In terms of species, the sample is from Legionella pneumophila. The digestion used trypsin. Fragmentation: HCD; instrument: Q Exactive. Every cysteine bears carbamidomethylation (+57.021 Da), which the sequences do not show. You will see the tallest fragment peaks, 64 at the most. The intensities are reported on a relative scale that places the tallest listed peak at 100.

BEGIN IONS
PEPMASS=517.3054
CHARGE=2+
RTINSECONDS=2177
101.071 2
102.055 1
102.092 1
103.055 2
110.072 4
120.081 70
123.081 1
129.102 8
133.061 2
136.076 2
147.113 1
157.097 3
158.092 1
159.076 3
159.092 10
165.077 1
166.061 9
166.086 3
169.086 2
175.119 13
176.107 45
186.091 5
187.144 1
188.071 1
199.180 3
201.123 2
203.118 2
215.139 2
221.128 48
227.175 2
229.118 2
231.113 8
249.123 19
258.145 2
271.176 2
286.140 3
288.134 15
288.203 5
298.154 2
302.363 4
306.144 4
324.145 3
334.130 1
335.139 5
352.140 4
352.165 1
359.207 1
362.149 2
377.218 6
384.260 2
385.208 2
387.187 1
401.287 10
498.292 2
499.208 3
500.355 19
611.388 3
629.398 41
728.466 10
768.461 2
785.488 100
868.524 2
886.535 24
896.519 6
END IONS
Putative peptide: FTGVEVLLR
Posterior probability: 99%
Molecular formula: C48H80N12O13; Calculated mass: 1032.5968 Da; Share of listed intensity explained: 76%; Bonds covered: 8 of 8; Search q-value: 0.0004; Measured neutral mass: 1032.596 Da; Residues whose order the peaks leave open: none
Peaks accounted for:
* 785.488 = y7+
* 120.081 = immonium F
* 221.128 = a2+
* 629.398 = y5+
* 886.535 = y8+
* 500.355 = y4+
* 249.123 = b2+
* 288.134 = b3-H2O+
* 175.119 = y1+
* 728.466 = y6+
* 401.287 = y3+
* 129.102 = int(GV-CO)
* 231.113 = b2-H2O+
* 288.203 = y2+
* 306.144 = b3+
* 159.076 = int(TG)
* 611.388 = y5-H2O+
* 199.180 = int(LL-CO)
* 157.097 = int(GV)
* 286.140 = int(GVE)
* 258.145 = int(TGV)
* 384.260 = y3-NH3+
* 229.118 = int(VE)
* 868.524 = y8-H2O+
* 385.208 = int(GVEV)
* 271.176 = y2-NH3+
* 201.123 = int(VE-CO)
* 227.175 = int(LL)
* 768.461 = y7-NH3+
* 387.187 = int(TGVE)
* 102.055 = immonium E
* 158.092 = y1-NH3+